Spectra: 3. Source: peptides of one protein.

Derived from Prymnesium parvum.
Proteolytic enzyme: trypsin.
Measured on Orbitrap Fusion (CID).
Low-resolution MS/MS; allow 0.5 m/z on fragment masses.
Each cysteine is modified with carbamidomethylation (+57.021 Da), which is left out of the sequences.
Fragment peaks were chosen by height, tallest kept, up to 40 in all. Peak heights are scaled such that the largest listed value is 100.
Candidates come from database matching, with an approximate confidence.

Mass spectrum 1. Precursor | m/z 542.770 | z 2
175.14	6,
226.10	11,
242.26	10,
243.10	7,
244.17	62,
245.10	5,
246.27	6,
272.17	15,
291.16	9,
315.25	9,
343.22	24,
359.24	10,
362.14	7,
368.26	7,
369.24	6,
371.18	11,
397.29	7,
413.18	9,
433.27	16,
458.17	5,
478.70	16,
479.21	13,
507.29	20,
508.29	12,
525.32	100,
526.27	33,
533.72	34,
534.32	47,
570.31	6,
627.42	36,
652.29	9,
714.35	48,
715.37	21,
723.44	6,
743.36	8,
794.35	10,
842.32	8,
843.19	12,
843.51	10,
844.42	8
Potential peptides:
* AGLESGHAAGSK, very strong, 99%
Peak identities: 242.26 = b3; 291.16 = y3; 343.22 = a4; 362.14 = y4; 371.18 = b4; 413.18 = y9-H2O++; 433.27 = y5; 458.17 = b5; 478.70 = y10++; 507.29 = y11++; 533.72 = parent-H2O++; 570.31 = y6; 627.42 = y7; 652.29 = b7; 714.35 = y8; 715.37 = y8 iso1; 723.44 = b8; 794.35 = b9; 843.51 = y9

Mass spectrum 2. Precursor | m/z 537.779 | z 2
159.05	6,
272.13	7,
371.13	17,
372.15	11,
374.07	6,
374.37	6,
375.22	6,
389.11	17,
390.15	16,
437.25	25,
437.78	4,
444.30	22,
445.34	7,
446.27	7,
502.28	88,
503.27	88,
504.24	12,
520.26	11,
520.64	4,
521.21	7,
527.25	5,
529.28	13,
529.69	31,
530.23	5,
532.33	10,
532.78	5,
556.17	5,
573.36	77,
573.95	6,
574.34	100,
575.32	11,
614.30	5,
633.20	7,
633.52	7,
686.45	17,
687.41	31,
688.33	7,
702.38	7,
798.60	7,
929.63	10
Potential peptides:
* DSWIAGANIK, very strong, 99%
Peak identities: 159.05 = immonium W; 371.13 = b3-H2O; 374.37 = y3; 389.11 = b3; 437.25 = y8++; 445.34 = y4; 502.28 = y5 or b4; 529.69 = parent-NH3++; 573.36 = y6; 686.45 = y7

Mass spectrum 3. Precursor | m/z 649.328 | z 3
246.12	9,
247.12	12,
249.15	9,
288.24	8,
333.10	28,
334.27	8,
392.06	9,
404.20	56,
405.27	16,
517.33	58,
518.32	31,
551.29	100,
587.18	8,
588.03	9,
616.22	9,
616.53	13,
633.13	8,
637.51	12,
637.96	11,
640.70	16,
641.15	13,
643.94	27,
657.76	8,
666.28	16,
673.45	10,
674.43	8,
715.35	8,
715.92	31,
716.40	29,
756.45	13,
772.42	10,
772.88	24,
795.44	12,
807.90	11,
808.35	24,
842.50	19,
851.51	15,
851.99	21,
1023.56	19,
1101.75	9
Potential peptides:
* FVSEAVHCLETGVIASAR, very strong, 99%
Peak identities: 246.12 = y2; 247.12 = b2; 333.10 = y3; 404.20 = y4; 405.27 = y4 iso1; 517.33 = y5; 587.18 = b10++; 616.22 = y6; 637.51 = b11++; 666.28 = b12++; 673.45 = y7; 715.35 = b13++; 756.45 = y8-H2O; 807.90 = b15++

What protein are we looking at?
enoyl-CoA hydratase (AB1Y20_000089, A0AB34K5D5).

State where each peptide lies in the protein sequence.
DSWIAGANIK (81-90), AGLESGHAAGSK (282-293), FVSEAVHCLETGVIASAR (664-681).

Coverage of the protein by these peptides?
Of 745 residues, they cover 40 (5%).